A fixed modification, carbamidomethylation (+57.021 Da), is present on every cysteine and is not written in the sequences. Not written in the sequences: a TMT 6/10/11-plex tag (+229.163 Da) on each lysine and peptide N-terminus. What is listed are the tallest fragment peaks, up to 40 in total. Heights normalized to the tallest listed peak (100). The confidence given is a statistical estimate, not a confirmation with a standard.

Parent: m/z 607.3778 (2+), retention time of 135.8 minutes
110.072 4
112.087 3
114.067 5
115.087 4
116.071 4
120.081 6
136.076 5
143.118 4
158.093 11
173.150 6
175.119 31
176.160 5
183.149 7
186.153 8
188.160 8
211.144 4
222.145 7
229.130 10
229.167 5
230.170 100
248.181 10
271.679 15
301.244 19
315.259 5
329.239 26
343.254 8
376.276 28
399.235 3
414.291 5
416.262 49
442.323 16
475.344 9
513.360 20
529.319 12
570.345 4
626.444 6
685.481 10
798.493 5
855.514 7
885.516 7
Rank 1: VLAIGDGIAR (confidence 0.99)
Calculated mass: 1212.7393 Da | Precursor mass error: +1.4 ppm | Matched intensity: 63% | Neutral mass: 1212.741 Da | Order not fixed by the main ion series: G5-D6, I8-A9
Ions assigned: 112.087 -> imm. R-NH3; 158.093 -> y1-NH3; 175.119 -> y1; 229.130 -> y2-NH3; 230.170 -> whole tag; 301.244 -> a1; 329.239 -> b1; 399.235 -> y4-NH3; 416.262 -> y4; 442.323 -> b2; 513.360 -> b3; 626.444 -> b4; 798.493 -> b6; 855.514 -> b7; 885.516 -> y9

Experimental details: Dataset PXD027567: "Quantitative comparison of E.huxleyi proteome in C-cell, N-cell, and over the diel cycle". The biological material was derived from Emiliania huxleyi. Proteolysis: trypsin. Spectra were recorded on Q Exactive HF using HCD fragmentation.